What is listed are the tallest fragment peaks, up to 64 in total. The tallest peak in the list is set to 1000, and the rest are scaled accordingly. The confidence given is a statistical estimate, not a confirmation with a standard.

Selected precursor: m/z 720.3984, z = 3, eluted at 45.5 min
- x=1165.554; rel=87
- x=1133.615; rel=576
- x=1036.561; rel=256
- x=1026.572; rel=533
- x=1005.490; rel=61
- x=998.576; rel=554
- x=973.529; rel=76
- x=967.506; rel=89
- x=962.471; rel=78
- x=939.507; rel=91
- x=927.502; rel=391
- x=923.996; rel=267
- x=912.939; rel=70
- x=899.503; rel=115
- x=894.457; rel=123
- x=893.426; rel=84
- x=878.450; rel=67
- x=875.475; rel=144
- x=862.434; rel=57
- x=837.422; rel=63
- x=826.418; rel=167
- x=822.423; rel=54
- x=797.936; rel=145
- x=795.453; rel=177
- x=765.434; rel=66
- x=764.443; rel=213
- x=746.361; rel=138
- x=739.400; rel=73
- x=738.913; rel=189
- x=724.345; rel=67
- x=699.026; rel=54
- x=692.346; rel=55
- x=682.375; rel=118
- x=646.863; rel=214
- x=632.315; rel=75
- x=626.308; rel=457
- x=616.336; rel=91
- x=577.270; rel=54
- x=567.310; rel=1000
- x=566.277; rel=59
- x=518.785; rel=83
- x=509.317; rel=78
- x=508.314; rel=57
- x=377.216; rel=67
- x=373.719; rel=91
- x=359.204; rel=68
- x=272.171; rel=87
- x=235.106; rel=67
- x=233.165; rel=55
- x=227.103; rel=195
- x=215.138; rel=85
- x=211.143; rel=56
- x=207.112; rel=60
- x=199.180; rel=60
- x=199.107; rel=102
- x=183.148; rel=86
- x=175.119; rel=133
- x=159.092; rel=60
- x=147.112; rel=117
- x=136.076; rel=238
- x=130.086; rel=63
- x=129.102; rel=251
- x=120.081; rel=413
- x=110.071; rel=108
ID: ARAPLPSAYVPPLSLPPC(cam)PR [confident]
PTMs: carbamidomethylation on C18
Monoisotopic mass: 2158.1721 Da
Precursor error: +0.6 ppm
Explained intensity: 53%
Cleavages seen: 10 of 19
Marked peaks:
Imm-Y: 136.076
y1+: 175.119
internal PL-CO: 183.148
internal AY-CO: 207.112
internal PL: 211.143
internal AY: 235.106
y2+: 272.171
b8-H2O++: 373.719
internal PPLSL: 508.314
b5+: 509.317
y9++: 518.785
y10++: 567.310
y5+: 626.308
b8+: 764.443
y7+: 826.418
b9+: 927.502
y8+: 939.507
a10+: 998.576
b10+: 1026.572
y9+: 1036.561
y10+: 1133.615

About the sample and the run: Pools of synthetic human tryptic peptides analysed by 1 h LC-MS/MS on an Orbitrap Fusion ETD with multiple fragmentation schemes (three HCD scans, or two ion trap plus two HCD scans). Conditions of this sample: run type: standard. Fragmentation = HCD. These are synthetic peptides, not a digest.